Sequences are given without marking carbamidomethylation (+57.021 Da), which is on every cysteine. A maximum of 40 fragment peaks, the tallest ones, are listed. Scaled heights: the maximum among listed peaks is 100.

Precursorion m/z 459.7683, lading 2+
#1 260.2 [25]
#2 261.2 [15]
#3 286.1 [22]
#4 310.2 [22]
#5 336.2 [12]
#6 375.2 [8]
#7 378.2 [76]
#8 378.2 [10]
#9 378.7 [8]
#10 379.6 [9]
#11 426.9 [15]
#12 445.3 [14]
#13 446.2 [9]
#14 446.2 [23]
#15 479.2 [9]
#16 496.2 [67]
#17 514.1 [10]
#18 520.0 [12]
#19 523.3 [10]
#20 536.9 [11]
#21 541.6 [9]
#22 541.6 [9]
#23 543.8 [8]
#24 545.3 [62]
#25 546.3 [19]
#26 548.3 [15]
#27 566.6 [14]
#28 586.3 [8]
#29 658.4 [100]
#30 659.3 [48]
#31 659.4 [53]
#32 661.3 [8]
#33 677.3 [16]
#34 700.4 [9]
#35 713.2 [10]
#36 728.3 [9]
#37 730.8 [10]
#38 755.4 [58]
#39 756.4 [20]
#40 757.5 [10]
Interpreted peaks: 260.2 y2, 375.2 y3, 378.2 y7^2+, 446.2 y4, 545.3 y5, 546.3 y5 isotope, 658.4 y6, 755.4 y7, 756.4 y7 isotope
Possible peptides: {"YPLVADLK": "99%"}
Molecular formula: C44H71N9O12; Calculated monoisotopic mass: 917.5222 Da; Precursor mass error: -0.2 ppm; Share of listed intensity explained: 44%; Backbone bonds with an ion: 6 of 7; Measured neutral mass: 917.522 Da

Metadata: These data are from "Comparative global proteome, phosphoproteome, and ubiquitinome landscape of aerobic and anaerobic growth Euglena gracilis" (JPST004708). Sample from Euglena gracilis. The peptides result from digestion with trypsin. The fragment scans are low resolution (about ±0.5 m/z).